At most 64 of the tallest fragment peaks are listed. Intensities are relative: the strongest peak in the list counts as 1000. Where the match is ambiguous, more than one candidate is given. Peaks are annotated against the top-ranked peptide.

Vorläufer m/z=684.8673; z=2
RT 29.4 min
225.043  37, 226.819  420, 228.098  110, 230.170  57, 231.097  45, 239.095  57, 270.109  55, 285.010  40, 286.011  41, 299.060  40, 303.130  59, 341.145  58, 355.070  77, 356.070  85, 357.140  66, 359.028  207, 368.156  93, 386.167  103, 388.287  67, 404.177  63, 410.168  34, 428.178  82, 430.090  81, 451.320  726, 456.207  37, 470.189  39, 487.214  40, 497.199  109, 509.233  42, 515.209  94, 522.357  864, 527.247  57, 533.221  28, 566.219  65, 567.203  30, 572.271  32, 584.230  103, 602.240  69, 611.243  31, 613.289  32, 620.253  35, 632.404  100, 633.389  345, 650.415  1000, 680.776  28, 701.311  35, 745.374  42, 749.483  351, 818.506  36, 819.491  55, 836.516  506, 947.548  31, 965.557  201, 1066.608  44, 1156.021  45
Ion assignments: 451.320 (y1 +K[TMTpro]), 522.357 (y2 +A), 650.415 (y3 +Q), 749.483 (y4 +V), 836.516 (y5 +S), 965.557 (y6 +E), 1066.608 (y7 +T), 303.130 (b4), 404.177 (b5 +T), 533.221 (b6 +E), 620.253 (b7 +S), 632.404 (y3-H2O), 633.389 (y3-NH3), 818.506 (y5-H2O), 819.491 (y5-NH3), 947.548 (y6-H2O), 228.098 (b3-H2O), 386.167 (b5-H2O), 515.209 (b6-H2O), 602.240 (b7-H2O), 701.311 (b8-H2O), 231.097 (int(TE))
Assignment: SSAGTESVQAK[TMTpro]
Reliability: very high, 99%
Molecular formula: C50[13C]7H98N14[15N]2O22 | Error: -1.2 ppm | Matched intensity: 68% | Bond coverage: 7 of 10 | Protein: Dihydrolipoyl dehydrogenase (pdhD, Q6MPR7) | Position in protein: 127-137 | Neutral mass: 1367.720 Da

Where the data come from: The digesting enzyme was trypsin. The peptides were measured on Orbitrap Fusion Lumos.